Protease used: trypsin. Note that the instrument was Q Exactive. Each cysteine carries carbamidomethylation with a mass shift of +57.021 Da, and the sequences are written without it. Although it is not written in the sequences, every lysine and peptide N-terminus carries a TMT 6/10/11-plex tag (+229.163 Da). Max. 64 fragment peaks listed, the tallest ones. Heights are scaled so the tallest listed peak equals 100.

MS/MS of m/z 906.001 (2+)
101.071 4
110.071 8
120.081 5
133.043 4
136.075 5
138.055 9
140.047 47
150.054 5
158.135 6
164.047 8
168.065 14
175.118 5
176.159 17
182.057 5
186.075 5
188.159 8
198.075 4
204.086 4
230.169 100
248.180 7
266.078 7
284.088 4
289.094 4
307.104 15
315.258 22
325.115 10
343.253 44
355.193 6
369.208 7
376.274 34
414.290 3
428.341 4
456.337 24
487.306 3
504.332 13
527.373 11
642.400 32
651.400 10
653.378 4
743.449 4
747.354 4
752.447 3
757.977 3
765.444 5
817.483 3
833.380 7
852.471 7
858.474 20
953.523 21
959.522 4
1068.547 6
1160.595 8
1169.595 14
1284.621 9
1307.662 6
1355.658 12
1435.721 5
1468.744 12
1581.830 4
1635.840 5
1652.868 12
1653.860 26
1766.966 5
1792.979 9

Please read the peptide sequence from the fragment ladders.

Precursor m/z 906.001, charge 2+, neutral mass 1809.987 Da.

Starting from water plus a proton (19.018), the y series reads from the C-terminus:
y1 376.274: +357.256 = K(+229.16)
y2 504.332: +128.058 = Q
y3 651.400: +147.068 = F
y4 765.444: +114.044 = N
y5 852.471: +87.027 = S
y6 953.523: +101.052 = T
y7 1068.547: +115.024 = D
y8 1169.595: +101.048 = T
y9 1284.621: +115.026 = D
y10 1355.658: +71.037 = A
y11 1468.744: +113.086 = L/I
The last y ion falls 342.25 short of MH+, which corresponds to L/I with the terminal +229.16

b ions read from the N-terminal end; the starting point is a proton (1.007):
b1 343.253: +342.246 = L/I with the terminal +229.16
b2 456.337: +113.084 = L/I
b3 527.373: +71.036 = A
b4 642.400: +115.027 = D
b5 743.449: +101.049 = T
b6 858.474: +115.025 = D
b7 959.522: +101.048 = T
b9 1160.595: +201.073 = possibly N + S
b10 1307.662: +147.067 = F
b11 1435.721: +128.059 = Q
Beyond the last b ion, up to the whole peptide (MH+, less water): 357.26 = K(+229.16)

Calculated mass 1809.988 Da; matched peptide LLADTDTSNFQK. The steps do not tell L from I, so the letters chosen there are not shown by the ladders.

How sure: very strong
Fragment matches: 376.274 is y(1) | 504.332 is y(2) | 651.400 is y(3) | 765.444 is y(4) | 852.471 is y(5) | 953.523 is y(6) | 1068.547 is y(7) | 1169.595 is y(8) | 1284.621 is y(9) | 1355.658 is y(10) | 1468.744 is y(11) | 343.253 is b(1) | 456.337 is b(2) | 527.373 is b(3) | 642.400 is b(4) | 743.449 is b(5) | 858.474 is b(6) | 959.522 is b(7) | 1160.595 is b(9) | 1307.662 is b(10) | 1435.721 is b(11) | 487.306 is y(2)-NH3 | 315.258 is a(1) | 428.341 is a(2) | 101.071 is Q immonium | 120.081 is F immonium | 230.169 is tag ion